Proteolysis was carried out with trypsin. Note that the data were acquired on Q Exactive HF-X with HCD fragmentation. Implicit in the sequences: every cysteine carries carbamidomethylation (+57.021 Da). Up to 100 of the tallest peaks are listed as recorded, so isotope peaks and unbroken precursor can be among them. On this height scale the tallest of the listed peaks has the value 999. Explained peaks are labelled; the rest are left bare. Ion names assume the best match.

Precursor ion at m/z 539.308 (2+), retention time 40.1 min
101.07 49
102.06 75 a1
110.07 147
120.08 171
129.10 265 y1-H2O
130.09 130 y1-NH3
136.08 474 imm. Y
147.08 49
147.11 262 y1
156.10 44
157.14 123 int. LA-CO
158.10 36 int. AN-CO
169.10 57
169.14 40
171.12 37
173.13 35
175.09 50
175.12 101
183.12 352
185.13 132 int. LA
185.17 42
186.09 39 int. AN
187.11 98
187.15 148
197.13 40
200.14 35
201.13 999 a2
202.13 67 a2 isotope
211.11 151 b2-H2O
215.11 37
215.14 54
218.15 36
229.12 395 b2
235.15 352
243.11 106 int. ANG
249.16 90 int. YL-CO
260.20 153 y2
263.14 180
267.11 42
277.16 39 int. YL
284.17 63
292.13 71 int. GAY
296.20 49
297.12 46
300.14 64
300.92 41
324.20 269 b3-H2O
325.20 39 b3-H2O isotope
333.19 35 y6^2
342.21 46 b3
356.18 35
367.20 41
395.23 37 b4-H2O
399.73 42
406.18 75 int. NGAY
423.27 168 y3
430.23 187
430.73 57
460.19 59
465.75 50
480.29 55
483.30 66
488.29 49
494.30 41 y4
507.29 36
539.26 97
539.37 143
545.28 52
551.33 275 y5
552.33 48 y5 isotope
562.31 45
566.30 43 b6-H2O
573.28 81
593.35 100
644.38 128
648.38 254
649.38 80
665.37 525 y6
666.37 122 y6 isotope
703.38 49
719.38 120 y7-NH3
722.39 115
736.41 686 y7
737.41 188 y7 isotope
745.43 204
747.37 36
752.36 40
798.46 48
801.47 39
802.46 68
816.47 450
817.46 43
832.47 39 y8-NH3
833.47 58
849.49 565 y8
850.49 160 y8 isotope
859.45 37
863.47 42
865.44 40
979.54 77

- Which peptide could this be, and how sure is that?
  #1 EVLANGAYLK: 99%

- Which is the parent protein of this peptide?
  UDP-N-acetylmuramoylalanine--D-glutamate ligase (murD, A0AAW9K2X2, Carnobacterium maltaromaticum), residues 249 to 258.

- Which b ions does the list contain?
  b2 and b3.

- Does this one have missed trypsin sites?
  No missed sites.